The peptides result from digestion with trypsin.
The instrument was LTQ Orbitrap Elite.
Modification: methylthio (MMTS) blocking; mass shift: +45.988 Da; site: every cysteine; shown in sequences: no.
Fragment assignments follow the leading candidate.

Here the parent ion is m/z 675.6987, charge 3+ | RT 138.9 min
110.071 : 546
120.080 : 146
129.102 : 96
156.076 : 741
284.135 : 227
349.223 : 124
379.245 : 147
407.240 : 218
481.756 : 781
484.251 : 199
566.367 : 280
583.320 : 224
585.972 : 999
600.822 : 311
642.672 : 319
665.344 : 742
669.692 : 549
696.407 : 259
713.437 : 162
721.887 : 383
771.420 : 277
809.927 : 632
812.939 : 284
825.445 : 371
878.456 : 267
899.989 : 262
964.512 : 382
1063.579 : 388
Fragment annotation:
* 156.076 = y_1
* 284.135 = y_3
* 484.251 = y_5
* 583.320 = y_6
* 696.407 = y_7
* 825.445 = y_8
* 481.756 = y_9++
* 809.927 = y_15++
* 878.456 = y_16++
* 585.972 = y_16+++
* 642.672 = y_18+++
* 407.240 = b_4
* 964.512 = b_9
* 1063.579 = b_10
* 600.822 = b_11++
* 665.344 = b_12++
* 721.887 = b_13++
* 771.420 = b_14++
* 899.989 = b_17++
* 812.939 = b_15-H2O++
* 129.102 = a_2
* 379.245 = a_4
* 669.692 = parent-H2O+++
* 110.071 = H immonium
Candidate peptides:
#1 VGIHSIEDLVHEIVTVGAH	99%
Formula: C90H145N25O28
Calculated monoisotopic mass: 2024.0691 Da
Error: +2.6 ppm
Bonds covered: 12 of 18
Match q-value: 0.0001
Observed mass: 2024.074 Da